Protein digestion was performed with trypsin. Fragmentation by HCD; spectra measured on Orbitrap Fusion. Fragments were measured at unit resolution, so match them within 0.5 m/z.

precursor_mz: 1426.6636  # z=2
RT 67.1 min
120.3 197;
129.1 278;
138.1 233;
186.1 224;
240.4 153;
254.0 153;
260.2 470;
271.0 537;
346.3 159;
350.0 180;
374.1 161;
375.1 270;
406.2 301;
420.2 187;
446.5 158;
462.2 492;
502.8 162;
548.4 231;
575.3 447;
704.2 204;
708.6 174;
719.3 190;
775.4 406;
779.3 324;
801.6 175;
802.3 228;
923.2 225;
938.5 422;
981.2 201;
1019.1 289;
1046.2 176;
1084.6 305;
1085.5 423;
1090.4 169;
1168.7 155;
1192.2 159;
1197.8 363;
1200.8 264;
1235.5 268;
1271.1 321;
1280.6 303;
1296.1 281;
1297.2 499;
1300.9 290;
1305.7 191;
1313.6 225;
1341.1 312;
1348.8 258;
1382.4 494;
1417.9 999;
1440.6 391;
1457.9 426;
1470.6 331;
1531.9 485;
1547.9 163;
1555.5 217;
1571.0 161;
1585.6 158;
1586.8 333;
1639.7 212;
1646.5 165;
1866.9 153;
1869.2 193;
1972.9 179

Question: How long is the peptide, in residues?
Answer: It has 25 residues.

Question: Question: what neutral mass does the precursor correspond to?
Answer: It comes to 2851.313 Da, via (m/z − 1.00728) × 2.

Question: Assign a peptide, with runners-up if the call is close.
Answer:
  VGNYETDTNSSVDQEKFYAELSDLK | 0.99

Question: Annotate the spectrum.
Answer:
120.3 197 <imm(F)>;
129.1 278 <a2 or y1-18>;
138.1 233 <none>;
186.1 224 <none>;
240.4 153 <none>;
254.0 153 <b3-17>;
260.2 470 <y2>;
271.0 537 <b3>;
346.3 159 <none>;
350.0 180 <none>;
374.1 161 <none>;
375.1 270 <y3>;
406.2 301 <a4>;
420.2 187 <none>;
446.5 158 <none>;
462.2 492 <y4>;
502.8 162 <none>;
548.4 231 <none>;
575.3 447 <y5>;
704.2 204 <y6>;
708.6 174 <none>;
719.3 190 <none>;
775.4 406 <y7>;
779.3 324 <b7>;
801.6 175 <none>;
802.3 228 <none>;
923.2 225 <none>;
938.5 422 <y8>;
981.2 201 <none>;
1019.1 289 <none>;
1046.2 176 <none>;
1084.6 305 <none>;
1085.5 423 <y9>;
1090.4 169 <none>;
1168.7 155 <none>;
1192.2 159 <none>;
1197.8 363 <none>;
1200.8 264 <none>;
1235.5 268 <none>;
1271.1 321 <none>;
1280.6 303 <none>;
1296.1 281 <none>;
1297.2 499 <b23(2+)>;
1300.9 290 <none>;
1305.7 191 <none>;
1313.6 225 <none>;
1341.1 312 <none>;
1348.8 258 <y23(2+)>;
1382.4 494 <b13>;
1417.9 999 <prec-18(2+)>;
1440.6 391 <none>;
1457.9 426 <none>;
1470.6 331 <y12>;
1531.9 485 <none>;
1547.9 163 <none>;
1555.5 217 <none>;
1571.0 161 <none>;
1585.6 158 <y13>;
1586.8 333 <none>;
1639.7 212 <b15>;
1646.5 165 <none>;
1866.9 153 <none>;
1869.2 193 <none>;
1972.9 179 <y17>

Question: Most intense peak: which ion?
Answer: m/z 1417.9 is due to prec-18(2+), that is, the whole peptide after loss of water.

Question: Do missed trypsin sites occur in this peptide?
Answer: The missed-cleavage count is 1, with no cut after K16.

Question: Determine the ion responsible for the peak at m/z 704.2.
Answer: The peak at m/z 704.2 is y6: the last 6 residues (ELSDLK), charge 1+.

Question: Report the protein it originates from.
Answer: EH domain-binding protein 1 (Ehbp1, Q69ZW3), residues 578 to 602.